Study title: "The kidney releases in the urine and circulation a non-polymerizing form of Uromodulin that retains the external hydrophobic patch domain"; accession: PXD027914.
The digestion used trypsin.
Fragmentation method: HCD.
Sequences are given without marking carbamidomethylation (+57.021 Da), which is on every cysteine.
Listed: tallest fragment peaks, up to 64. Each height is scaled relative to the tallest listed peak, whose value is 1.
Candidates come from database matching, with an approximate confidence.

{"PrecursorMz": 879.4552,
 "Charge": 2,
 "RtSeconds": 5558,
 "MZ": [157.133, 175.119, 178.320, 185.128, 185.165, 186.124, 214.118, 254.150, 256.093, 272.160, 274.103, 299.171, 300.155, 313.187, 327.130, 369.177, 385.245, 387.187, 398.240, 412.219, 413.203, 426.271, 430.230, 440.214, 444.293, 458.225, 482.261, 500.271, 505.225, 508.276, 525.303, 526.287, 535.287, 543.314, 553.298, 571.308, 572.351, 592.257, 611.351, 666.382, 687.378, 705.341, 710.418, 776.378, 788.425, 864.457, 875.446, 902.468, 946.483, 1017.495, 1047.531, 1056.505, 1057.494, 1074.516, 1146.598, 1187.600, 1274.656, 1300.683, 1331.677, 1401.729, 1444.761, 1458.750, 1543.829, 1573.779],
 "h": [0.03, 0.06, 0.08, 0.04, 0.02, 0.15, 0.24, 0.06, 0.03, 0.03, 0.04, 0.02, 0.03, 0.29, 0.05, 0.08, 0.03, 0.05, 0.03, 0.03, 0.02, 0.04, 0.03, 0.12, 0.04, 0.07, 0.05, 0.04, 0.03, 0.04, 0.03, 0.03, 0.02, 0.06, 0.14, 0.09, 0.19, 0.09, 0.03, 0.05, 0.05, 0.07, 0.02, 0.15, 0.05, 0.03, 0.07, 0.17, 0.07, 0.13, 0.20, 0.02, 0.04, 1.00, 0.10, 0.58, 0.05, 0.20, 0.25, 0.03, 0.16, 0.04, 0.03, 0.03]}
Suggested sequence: LADGTLLGDNTDGAGLVR (prob. 0.75); alternatively LADGTLIGDNTDGAGLVR (prob. 0.25)
Fragment ions (best match):
157.133  a2
175.119  y1
185.128  b2
256.093  internal-DGT-H2O
272.160  a3
274.103  internal-DGT
299.171  internal-GAGL
300.155  b3
385.245  internal-GTLL
387.187  internal-DGTL
430.230  a5
440.214  b5-H2O
444.293  y4
458.225  b5
543.314  a6
553.298  b6-H2O
571.308  b6
572.351  y6
666.382  b7-H2O
687.378  y7
788.425  y8
902.468  y9
1017.495  y10
1056.505  y11-H2O
1057.494  y11-NH3
1074.516  y11
1187.600  y12
1300.683  y13
1401.729  y14
1458.750  y15
1573.779  y16
Probably co-isolated: NVVIGQVTAVALSDDQK/2 at m/z 878.98, with b2 214.118, b3 313.187, b4 426.271, y4 505.225, y5 592.257, b6 611.351, y6 705.341, b7 710.418, y7 776.378, y8 875.446, y9 946.483, y10 1047.531, y11 1146.598, y12 1274.656, y13 1331.677, y14 1444.761, y15 1543.829